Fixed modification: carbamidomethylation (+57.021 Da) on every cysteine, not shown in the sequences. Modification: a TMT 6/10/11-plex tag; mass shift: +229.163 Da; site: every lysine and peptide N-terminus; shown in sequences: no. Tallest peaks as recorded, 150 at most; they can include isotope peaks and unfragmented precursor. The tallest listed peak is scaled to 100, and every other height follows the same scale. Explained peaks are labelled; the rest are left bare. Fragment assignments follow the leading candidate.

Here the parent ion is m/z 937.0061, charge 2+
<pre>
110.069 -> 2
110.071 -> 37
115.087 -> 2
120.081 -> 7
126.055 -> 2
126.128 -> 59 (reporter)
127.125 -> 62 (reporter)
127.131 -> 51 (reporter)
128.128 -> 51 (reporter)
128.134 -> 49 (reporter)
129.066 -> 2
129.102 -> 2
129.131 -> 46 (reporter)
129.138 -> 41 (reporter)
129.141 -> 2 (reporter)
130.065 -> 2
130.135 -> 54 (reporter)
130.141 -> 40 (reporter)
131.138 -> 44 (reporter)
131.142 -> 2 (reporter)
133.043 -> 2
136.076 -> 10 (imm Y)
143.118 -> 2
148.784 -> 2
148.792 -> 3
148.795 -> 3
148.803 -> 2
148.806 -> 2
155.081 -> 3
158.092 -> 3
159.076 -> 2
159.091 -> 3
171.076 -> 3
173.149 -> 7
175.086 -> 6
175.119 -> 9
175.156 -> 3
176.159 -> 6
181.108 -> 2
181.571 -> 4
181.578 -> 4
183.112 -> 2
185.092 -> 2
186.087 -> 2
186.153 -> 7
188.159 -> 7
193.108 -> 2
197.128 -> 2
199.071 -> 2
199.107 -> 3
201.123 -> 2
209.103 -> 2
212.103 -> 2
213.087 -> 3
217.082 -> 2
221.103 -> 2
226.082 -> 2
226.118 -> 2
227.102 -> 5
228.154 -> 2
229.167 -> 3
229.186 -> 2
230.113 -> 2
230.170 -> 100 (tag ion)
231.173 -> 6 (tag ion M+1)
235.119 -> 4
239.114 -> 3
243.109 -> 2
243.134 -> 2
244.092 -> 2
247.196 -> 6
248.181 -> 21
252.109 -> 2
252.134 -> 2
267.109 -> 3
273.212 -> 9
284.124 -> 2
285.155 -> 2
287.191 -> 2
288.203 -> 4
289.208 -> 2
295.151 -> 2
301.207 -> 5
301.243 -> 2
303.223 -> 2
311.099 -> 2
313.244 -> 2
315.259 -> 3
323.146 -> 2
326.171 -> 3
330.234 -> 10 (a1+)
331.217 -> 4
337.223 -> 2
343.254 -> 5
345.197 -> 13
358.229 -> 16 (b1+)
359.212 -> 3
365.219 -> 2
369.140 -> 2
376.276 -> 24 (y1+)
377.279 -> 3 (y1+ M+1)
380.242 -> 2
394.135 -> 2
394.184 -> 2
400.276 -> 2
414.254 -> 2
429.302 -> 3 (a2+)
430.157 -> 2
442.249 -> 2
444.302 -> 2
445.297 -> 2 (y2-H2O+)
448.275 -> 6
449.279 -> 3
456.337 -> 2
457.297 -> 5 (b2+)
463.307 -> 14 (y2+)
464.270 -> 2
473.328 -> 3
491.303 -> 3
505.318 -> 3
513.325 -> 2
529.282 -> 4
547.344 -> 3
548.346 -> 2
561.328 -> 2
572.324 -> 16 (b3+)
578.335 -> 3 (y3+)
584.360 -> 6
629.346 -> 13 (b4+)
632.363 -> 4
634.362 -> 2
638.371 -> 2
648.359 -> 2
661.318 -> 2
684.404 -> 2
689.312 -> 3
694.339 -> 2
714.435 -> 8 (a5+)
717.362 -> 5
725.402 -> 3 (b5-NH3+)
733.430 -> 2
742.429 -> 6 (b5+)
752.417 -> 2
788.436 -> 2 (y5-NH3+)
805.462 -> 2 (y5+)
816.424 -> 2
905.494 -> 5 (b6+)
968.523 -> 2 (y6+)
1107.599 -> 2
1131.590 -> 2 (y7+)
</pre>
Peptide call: QVDGIYYNLDSK
Confidence: 0.99
Modified residues: only the fixed ones
Molecular formula: C79[13C]8H135N17[15N]2O26
Monoisotopic mass: 1872.0035 Da
Bond coverage: 10 of 11
Protein match: Josephin-2 (Josd2, Q9CR30)
Residues: 131-142
Protein's organism: Mus musculus
Neutral mass: 1871.998 Da
Residues whose order the peaks leave open: N8-L9

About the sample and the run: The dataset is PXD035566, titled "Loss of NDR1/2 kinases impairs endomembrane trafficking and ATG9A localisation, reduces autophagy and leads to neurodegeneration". Taxonomy: Mus musculus. Conditions of this sample: strain: C57BL/6J background; material: hippocampus; time: postnatal day 20; extract: total proteome (phospho-enrichment flow-through), high-pH reversed-phase fraction; tmt mix: 5 control and 5 Ndr1/2 double knockout hippocampi; fraction: high-pH fraction 4. The proteins were cleaved with trypsin. How were the spectra acquired? On Orbitrap Eclipse, using HCD.